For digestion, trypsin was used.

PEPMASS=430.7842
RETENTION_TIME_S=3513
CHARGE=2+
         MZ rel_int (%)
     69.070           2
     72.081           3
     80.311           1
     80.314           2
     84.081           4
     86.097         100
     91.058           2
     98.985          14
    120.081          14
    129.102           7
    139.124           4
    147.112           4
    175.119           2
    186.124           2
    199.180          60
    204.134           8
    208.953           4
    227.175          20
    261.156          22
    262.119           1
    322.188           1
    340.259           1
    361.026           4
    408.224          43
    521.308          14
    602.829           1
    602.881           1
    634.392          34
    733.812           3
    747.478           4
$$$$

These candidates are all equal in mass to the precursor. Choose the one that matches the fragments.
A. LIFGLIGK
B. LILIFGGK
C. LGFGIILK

B fits best.

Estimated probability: 0.99
Assigned peaks: immonium K-NH3 = 84.081 | immonium L/I = 86.097 | immonium F = 120.081 | y1-H2O = 129.102 | y1 = 147.112 | y2-H2O = 186.124 | a2 = 199.180 | y2 = 204.134 | b2 = 227.175 | y3 = 261.156 | internal-FGG = 262.119 | b3 = 340.259 | y4 = 408.224 | y5 = 521.308 | y6 = 634.392 | y7 = 747.478